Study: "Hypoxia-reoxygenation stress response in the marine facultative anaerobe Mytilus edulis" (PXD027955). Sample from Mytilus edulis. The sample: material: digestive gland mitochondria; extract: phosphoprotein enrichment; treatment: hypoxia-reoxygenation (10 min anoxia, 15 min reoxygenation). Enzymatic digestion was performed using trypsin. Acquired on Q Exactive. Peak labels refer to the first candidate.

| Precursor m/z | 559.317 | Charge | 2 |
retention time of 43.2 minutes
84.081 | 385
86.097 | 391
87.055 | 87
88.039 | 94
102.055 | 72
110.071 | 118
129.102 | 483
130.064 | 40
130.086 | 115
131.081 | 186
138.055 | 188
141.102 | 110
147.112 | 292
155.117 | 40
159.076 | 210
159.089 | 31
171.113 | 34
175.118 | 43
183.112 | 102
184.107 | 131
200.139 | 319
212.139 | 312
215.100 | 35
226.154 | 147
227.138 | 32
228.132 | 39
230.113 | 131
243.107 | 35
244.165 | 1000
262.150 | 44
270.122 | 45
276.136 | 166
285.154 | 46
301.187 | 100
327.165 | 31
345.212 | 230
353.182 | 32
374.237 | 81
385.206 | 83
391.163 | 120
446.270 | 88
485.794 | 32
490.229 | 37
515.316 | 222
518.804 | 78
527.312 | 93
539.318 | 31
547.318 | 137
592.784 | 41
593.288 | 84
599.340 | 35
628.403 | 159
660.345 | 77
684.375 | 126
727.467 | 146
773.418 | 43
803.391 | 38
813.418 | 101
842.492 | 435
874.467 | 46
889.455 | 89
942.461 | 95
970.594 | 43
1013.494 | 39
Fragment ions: 147.112 -> y1+ | 244.165 -> y2+ | 345.212 -> y3+ | 515.316 -> y5+ | 628.403 -> y6+ | 727.467 -> y7+ | 842.492 -> y8+ | 970.594 -> y9+ | 485.794 -> y9++ | 276.136 -> b2+ | 391.163 -> b3+ | 490.229 -> b4+ | 773.418 -> b7+ | 874.467 -> b8+ | 129.102 -> y1-H2O+ | 130.086 -> y1-NH3+ | 226.154 -> y2-H2O+ | 227.138 -> y2-NH3+ | 212.139 -> b2-CH4SO+ | 327.165 -> b3-CH4SO+ | 539.318 -> b5-CH4SO+ | 171.113 -> int. LG | 215.100 -> int. DV | 385.206 -> int. DVLG | 84.081 -> immonium K-NH3 | 86.097 -> immonium L/I | 88.039 -> immonium D
Match: M[Oxidation]KDVLGITPK
Reliability: secure
Could also be: nothing close
Modifications: oxidation on M1
Intensity explained: 61%
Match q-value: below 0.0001
Measured neutral mass: 1116.619 Da
Residues the ladder does not order: G6-I7